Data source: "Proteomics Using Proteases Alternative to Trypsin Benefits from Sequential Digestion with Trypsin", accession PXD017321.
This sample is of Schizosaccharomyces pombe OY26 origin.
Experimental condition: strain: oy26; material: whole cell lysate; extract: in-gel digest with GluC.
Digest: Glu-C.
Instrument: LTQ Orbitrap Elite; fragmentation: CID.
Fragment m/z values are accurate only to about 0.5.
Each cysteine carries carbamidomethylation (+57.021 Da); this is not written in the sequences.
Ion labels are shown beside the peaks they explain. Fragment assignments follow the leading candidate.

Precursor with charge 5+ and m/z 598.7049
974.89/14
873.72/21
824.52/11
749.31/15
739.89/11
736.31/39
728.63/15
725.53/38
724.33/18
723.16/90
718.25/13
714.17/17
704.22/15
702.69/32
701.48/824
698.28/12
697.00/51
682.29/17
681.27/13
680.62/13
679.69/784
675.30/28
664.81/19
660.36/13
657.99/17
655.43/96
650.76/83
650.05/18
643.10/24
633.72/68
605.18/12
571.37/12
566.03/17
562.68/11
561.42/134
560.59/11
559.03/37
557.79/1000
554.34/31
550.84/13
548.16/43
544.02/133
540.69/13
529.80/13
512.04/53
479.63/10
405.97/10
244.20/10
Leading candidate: no confident match
Measured neutral mass: 2988.488 Da